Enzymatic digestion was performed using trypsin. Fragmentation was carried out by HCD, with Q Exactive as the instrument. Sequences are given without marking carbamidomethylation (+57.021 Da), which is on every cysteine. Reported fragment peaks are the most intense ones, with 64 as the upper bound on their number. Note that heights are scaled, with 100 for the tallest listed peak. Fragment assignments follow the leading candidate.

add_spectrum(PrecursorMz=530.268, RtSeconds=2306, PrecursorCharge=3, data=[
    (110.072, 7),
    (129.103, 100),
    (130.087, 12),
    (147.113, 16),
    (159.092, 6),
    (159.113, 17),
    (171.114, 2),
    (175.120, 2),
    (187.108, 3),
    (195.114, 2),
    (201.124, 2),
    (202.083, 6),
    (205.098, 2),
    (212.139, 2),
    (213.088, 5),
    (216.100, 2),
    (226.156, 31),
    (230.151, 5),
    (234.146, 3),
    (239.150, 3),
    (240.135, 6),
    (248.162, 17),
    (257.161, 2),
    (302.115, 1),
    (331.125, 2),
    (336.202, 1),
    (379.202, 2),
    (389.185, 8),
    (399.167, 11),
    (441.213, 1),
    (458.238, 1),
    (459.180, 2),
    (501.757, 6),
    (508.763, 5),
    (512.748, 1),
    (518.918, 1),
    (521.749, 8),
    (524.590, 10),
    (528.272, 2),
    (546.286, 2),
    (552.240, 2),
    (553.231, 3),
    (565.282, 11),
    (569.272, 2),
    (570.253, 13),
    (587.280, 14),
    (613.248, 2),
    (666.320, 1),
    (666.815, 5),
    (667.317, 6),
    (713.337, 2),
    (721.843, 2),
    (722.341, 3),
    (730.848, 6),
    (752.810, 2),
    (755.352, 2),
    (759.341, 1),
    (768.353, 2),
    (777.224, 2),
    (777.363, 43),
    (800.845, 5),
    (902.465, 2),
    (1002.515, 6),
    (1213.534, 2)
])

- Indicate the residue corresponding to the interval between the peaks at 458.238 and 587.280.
  They sit 129.042 apart, and that matches glutamate (E) (residue mass 129.043).

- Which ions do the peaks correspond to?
  147.113 = y1+ +K; 248.162 = y2+ +T; 379.202 = y3+ +M; 565.282 = y4+ +W; 777.363 = y6+ +PD; 389.185 = y6++; 1002.515 = y8+ +PK; 501.757 = y8++; 666.815 = y11++ +SNE; 730.848 = y12++ +Q; 257.161 = b2+ +KQ; 458.238 = b4+ +SN; 587.280 = b5+ +E; 721.843 = b12++; 129.103 = y1-H2O+; 130.087 = y1-NH3+; 230.151 = y2-H2O+; 722.341 = y12-NH3++; 239.150 = b2-H2O+; 240.135 = b2-NH3+; 441.213 = b4-NH3+; 569.272 = b5-H2O+; 570.253 = b5-NH3+; 666.320 = b6-H2O+; 524.590 = precursor-NH3+++; 202.083 = internal-SN; 213.088 = internal-PD; 216.100 = internal-QS; 226.156 = internal-PK; 302.115 = internal-DW; 331.125 = internal-SNE; 399.167 = internal-PDW; 755.352 = internal-PKPDWM; 159.092 = immonium W; 667.317 = y11++ M+1

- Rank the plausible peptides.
  KQSNEPKPDWMTK
Confidence: very strong
Runners-up: none

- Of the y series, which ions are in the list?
  y1, y2, y3, y4, y6, y8, y11 and y12.

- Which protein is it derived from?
  Uncharacterized protein (NEMVEDRAFT_v1g233305, A7SK16), residues 348 to 360.

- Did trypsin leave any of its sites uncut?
  Missed cleavages: 1; C-terminal to K1.